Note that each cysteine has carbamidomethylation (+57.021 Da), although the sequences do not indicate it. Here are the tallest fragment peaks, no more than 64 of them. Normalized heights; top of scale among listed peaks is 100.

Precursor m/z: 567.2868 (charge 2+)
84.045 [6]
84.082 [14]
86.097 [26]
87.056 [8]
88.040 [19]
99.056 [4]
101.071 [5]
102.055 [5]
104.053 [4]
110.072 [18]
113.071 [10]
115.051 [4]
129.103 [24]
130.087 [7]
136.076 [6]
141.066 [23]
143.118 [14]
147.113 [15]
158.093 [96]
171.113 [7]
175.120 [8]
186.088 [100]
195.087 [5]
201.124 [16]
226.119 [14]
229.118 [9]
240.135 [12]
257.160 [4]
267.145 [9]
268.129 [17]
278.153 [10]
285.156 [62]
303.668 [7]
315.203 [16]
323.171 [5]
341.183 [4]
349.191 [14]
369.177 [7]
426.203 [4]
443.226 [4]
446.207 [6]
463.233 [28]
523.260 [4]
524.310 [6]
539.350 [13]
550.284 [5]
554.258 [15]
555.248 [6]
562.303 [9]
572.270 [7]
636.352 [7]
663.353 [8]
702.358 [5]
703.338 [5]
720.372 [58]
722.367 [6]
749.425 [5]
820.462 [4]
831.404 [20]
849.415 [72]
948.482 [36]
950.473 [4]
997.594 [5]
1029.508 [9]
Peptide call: NAVEGTVNAMK
Conf.: near certain
Modified residues: none
Formula: C46H80N14O17S
Mass error: +3.9 ppm
Explained intensity: 72%
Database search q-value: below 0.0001
Neutral mass: 1132.559 Da
Order taken from the database: N1-A2
Peak identities: 147.113 -> y1; 278.153 -> y2; 349.191 -> y3; 463.233 -> y4; 562.303 -> y5; 663.353 -> y6; 720.372 -> y7; 849.415 -> y8; 948.482 -> y9; 186.088 -> b2; 285.156 -> b3; 572.270 -> b6; 129.103 -> y1-H2O; 130.087 -> y1-NH3; 446.207 -> y4-NH3; 323.171 -> y6-H2O++; 702.358 -> y7-H2O; 831.404 -> y8-H2O; 267.145 -> b3-H2O; 268.129 -> b3-NH3; 554.258 -> b6-H2O; 87.056 -> a1; 158.093 -> a2; 257.160 -> a3; 143.118 -> int. AV-CO; 171.113 -> int. AV; 201.124 -> int. TV; 229.118 -> int. VE; 84.045 -> imm. E-H2O; 84.082 -> imm. K-NH3; 102.055 -> imm. E; 104.053 -> imm. M

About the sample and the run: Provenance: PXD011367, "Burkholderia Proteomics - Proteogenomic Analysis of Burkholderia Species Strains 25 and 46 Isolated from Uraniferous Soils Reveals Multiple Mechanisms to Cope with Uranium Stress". The sample was sourced from Burkholderia sp. H5.7(2011). Conditions of this sample: strain: SRS-46; genome: SAMN08567954; material: cells; treatment: uranyl nitrate; dose: 1000 µM uranium; time: 1 day; medium: 4 M medium with 0.04% yeast extract. Protein digestion was performed with trypsin. Analysis was carried out on Q Exactive.